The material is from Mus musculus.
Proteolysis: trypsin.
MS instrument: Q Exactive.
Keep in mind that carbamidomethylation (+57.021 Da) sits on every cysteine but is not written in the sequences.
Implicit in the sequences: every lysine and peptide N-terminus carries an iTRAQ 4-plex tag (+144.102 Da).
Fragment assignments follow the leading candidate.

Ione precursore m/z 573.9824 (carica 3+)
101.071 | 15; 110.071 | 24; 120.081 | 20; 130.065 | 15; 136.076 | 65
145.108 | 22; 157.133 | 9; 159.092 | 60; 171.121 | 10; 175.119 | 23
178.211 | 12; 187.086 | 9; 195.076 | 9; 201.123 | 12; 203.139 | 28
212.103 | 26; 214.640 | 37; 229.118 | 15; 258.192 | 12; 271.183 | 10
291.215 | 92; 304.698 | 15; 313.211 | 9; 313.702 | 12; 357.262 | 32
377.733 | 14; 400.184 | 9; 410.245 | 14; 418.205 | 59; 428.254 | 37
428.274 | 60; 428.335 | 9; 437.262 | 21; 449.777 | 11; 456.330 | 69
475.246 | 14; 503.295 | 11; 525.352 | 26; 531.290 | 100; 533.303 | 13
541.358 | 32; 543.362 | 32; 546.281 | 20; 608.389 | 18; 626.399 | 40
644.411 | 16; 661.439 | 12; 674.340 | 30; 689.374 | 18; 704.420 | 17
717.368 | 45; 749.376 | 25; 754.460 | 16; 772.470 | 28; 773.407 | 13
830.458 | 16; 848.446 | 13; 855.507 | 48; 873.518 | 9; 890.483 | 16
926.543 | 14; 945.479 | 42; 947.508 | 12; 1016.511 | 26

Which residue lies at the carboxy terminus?
Lysine (K)

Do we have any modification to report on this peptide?
Nope.

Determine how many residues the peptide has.
The peptide is 12 residues long.

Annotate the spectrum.
y1 +K at 291.215; y2 +H at 428.274; y2²⁺ at 214.640; y3 +L at 541.358; y3²⁺ at 271.183; y4 +Y at 704.420; y6 +DA at 890.483; b3 +SGE at 418.205; b4 +L at 531.290; b5 +W at 717.368; b6 +L at 830.458; b7 +D at 945.479; b8 +A at 1016.511; a4 at 503.295; a5 at 689.374; internal LD-CO at 201.123; internal LD at 229.118; immonium H at 110.071; immonium Y at 136.076; immonium W at 159.092; cleaved tag at 145.108

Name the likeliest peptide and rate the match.
- SGELWLDAYLHK	0.99

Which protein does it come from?
Acyl-CoA 6-desaturase (Fads2, Q9Z0R9), residues 433 to 444.